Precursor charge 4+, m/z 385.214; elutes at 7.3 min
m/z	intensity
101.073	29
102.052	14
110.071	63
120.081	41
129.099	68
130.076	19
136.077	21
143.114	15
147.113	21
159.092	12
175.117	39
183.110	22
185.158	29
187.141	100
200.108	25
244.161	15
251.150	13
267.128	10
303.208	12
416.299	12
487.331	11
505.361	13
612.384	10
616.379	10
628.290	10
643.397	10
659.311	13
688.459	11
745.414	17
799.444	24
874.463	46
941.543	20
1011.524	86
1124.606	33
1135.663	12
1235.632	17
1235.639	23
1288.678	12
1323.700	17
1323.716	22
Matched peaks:
  187.14 a(2)
  1011.52 y(8)
  110.07 immonium H
  874.46 y(7)
  175.12 y(1)
  1124.61 y(9)
  1235.64 y(10)-NH3
  745.41 y(6)
  1323.70 y(11)
  1235.63 b(11)
  251.15 internal IH
  303.21 y(2)
  416.30 y(3)
  487.33 y(4)
  616.38 y(5)
Proposed sequence: TIAQIHEEEALKR [very strong]
Modifications: none | Cleavages seen: 10 of 12

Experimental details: For digestion, trypsin was used.